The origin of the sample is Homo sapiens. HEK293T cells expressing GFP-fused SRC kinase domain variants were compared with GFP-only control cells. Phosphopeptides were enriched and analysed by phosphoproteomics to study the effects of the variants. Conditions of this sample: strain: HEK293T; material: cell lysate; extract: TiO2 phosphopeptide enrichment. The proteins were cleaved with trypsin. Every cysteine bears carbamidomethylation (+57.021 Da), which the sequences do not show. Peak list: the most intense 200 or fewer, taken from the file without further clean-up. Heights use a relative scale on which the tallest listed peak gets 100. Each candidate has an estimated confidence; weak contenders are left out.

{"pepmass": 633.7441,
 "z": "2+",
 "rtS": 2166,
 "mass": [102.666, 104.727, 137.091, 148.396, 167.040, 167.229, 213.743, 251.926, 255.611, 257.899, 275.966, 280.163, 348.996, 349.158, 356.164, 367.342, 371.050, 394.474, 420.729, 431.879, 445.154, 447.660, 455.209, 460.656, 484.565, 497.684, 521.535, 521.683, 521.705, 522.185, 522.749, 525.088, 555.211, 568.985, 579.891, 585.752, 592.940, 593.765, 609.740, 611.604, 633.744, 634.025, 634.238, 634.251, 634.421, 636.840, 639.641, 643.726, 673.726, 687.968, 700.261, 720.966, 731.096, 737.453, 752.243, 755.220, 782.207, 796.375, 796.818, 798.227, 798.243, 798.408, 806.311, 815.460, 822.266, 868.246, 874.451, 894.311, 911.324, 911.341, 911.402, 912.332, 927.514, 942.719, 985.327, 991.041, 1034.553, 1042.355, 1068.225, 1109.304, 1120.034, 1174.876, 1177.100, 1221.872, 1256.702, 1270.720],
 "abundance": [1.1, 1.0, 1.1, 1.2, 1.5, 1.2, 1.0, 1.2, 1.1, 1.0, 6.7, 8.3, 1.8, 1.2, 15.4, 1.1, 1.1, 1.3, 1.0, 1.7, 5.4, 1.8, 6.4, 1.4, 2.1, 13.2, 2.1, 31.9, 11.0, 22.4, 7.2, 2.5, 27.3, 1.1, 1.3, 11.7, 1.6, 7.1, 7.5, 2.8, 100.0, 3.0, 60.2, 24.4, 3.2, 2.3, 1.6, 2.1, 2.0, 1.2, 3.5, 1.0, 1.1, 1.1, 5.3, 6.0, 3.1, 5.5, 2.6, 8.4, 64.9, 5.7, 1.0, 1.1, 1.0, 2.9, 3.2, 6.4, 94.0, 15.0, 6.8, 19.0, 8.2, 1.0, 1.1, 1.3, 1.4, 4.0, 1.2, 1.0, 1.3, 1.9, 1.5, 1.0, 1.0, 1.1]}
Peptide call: [Gln->pyro-Glu]-QLMLY[Phospho]Y[Phospho]HR
How sure: 0.99
PTMs: cyclisation to pyroglutamate on the N-terminus, phosphorylation on Y5 and phosphorylation on Y6
Precursor error: +2.4 ppm
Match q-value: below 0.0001
Source protein: Cilia- and flagella-associated protein 298 (CFAP298, P57076)
Protein positions: 241-248
Observed mass: 1265.474 Da
Residues whose order the peaks leave open: Q1-L2, Y6-R8
Matched peaks: 356.164: b3, 447.660: y5-NH3^2, 521.683: y6^2, 522.185: y6^2+i, 555.211: y3, 633.744: precursor^2, 634.251: precursor^2+i, 798.243: y4, 894.311: y5-NH3, 911.324: y5, 912.332: y5+i, 1042.355: y6